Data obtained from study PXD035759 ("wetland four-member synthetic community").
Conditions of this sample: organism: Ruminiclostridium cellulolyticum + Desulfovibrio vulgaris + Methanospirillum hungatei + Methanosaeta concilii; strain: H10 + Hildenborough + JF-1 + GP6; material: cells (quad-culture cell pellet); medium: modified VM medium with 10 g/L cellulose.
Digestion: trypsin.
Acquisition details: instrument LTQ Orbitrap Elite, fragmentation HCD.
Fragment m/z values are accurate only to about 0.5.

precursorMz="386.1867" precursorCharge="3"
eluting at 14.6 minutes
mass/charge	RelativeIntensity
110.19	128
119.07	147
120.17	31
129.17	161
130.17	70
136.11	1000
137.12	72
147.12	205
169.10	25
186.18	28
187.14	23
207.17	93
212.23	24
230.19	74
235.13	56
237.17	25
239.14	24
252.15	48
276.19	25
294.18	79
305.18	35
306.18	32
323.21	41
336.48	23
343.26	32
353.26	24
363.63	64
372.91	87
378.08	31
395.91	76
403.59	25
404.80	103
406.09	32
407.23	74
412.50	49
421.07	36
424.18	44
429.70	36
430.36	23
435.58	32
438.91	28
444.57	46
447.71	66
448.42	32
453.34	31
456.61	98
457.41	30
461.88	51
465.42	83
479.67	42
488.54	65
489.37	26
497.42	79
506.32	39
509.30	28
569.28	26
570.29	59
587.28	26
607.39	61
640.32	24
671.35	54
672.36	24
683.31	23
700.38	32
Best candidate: YANHTYLM(ox)K (firm)
Mods: oxidation on M8; Molecular formula: C52H77N13O15S; Monoisotopic mass: 1155.5383 Da; Source protein: Fructose-bisphosphate aldolase (Ccel_2222, B8I4R0); Protein positions: 56-64; Protein's organism: Ruminiclostridium cellulolyticum
What each peak is: 147.12: y1, 407.23: y3, 570.29: y4, 671.35: y5, 404.80: y6^2+, 235.13: b2, 587.28: b5, 129.17: y1-H2O, 207.17: a2, 110.19: immonium H, 136.11: immonium Y, 672.36: y5 isotope